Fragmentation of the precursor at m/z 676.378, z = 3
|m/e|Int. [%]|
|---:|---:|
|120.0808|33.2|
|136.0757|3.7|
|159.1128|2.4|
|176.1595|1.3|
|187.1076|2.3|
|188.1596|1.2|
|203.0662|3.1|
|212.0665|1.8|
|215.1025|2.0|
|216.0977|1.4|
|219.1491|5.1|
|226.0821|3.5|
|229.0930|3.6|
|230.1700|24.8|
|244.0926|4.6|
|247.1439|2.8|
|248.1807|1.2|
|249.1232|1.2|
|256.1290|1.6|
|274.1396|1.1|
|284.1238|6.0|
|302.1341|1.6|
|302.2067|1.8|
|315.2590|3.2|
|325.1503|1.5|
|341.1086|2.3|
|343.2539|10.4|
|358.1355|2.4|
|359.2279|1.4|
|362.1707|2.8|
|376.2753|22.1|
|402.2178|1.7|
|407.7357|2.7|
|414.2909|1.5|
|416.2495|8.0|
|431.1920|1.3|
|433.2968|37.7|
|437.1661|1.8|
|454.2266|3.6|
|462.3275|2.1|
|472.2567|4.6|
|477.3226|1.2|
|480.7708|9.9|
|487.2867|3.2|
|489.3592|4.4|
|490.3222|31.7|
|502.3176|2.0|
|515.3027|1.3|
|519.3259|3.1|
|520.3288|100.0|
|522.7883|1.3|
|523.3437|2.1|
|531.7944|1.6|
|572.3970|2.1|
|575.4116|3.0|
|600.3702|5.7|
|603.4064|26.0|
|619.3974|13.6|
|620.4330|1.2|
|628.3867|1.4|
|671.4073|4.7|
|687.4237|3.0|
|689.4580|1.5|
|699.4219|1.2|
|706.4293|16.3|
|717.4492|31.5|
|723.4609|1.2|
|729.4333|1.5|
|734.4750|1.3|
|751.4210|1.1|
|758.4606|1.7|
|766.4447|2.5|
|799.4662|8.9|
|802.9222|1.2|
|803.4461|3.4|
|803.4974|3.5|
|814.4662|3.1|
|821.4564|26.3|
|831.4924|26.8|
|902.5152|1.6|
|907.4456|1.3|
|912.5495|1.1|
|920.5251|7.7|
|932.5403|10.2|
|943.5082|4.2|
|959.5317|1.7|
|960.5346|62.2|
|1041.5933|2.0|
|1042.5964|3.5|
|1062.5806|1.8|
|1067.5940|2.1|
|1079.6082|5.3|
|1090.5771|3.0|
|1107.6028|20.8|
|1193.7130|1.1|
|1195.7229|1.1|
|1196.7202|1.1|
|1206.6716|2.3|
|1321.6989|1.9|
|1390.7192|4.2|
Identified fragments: 376.2753 is y1 +K(+229.16) | 433.2968 is y2 +G | 520.3288 is y3 +S | 619.3974 is y4 +V | 706.4293 is y5 +S | 821.4564 is y6 +D | 920.5251 is y7 +V | 1067.5940 is y8 +F | 343.2539 is b1 +(+229.16)-L | 490.3222 is b2 +F | 603.4064 is b3 +I | 717.4492 is b4 +N | 831.4924 is b5 +N | 960.5346 is b6 +E | 1107.6028 is b7 +F | 1206.6716 is b8 +V | 1321.6989 is b9 +D | 502.3176 is y3-H2O | 803.4461 is y6-H2O | 902.5152 is y7-H2O | 814.4662 is b5-NH3 | 943.5082 is b6-NH3 | 1090.5771 is b7-NH3 | 1390.7192 is b10-H2O | 315.2590 is a1 | 462.3275 is a2 | 575.4116 is a3 | 689.4580 is a4 | 803.4974 is a5 | 932.5403 is a6 | 1079.6082 is a7 | 159.1128 is SV-CO internal | 187.1076 is SV internal | 203.0662 is DS internal | 215.1025 is VD internal | 216.0977 is NE-CO internal | 219.1491 is FV-CO internal | 226.0821 is NE-H2O internal | 229.0930 is NN internal | 244.0926 is NE internal | 247.1439 is FV internal | 256.1290 is SVS-H2O internal | 274.1396 is SVS internal | 284.1238 is VDS-H2O internal | 302.1341 is VDS internal | 358.1355 is NNE internal | 362.1707 is FVD internal | 120.0808 is immonium F | 230.1700 is cleaved tag
Call: (+229.16)-LFINNEFVDSVSGK(+229.16) (confidence 99%)
Modified residues: a TMT 6/10/11-plex tag on the N-terminus and a TMT 6/10/11-plex tag on K14 | Theoretical neutral mass: 2026.1141 Da | Share of listed intensity explained: 83% | Bond coverage: 13 of 13 | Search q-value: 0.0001 | Precursor neutral mass: 2026.112 Da
Another precursor seems to contribute: (+229.16)-WAIAQIEYADM(+15.99)LK(+229.16) (3+, m/z 676.04): 487.2867 is b2 | 489.3592 is y2 | 600.3702 is b3 | 671.4073 is b4 | 751.4210 is y4 | 799.4662 is b5 | 912.5495 is b6 | 1041.5933 is b7

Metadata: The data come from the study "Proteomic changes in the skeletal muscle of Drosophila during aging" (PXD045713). The biological source of the sample is Drosophila melanogaster. Sample conditions: run type: fraction series; strain: w1118; material: thorax (skeletal muscle), male; mixed conditions: age 1 week and 8 weeks; fraction: 6. Digestion of the proteins employed trypsin. The mass spectrometer used was Orbitrap Fusion, with HCD as the fragmentation method.